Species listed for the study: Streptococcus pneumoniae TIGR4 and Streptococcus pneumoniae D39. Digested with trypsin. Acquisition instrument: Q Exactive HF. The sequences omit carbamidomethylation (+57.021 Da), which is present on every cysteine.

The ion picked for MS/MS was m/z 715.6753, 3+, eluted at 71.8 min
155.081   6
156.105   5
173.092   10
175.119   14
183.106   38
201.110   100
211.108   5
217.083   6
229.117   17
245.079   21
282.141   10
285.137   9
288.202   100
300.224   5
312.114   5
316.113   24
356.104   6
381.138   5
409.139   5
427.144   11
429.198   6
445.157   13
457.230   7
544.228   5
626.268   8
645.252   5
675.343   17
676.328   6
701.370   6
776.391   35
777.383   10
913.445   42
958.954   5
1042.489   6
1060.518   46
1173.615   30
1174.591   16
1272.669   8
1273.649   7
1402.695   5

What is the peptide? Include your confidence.
1. EVAEDEAEVIFHTSQGDIR [0.99]

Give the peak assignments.
y1 +R: 175.119
y2 +I: 288.202
y6: 675.343
y7 +T: 776.391
y8 +H: 913.445
y8^2+: 457.230
y9 +F: 1060.518
y10 +I: 1173.615
y11 +V: 1272.669
y12^2+ +E: 701.370
y17^2+: 958.954
b2 +EV: 229.117
b4 +AE: 429.198
b5 +D: 544.228
y9-H2O: 1042.489
b2-H2O: 211.108
b3-H2O: 282.141
internal ED-CO: 217.083
internal ED: 245.079
internal FH: 285.137
internal AED: 316.113
internal AEDE: 445.157

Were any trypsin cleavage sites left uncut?
It has none.

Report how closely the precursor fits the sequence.
Calculated m/z 715.6747 implies an error of +0.9 ppm.

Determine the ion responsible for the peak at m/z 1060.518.
Identity of m/z 1060.518: y9 - the last 9 residues (FHTSQGDIR), charge 1+.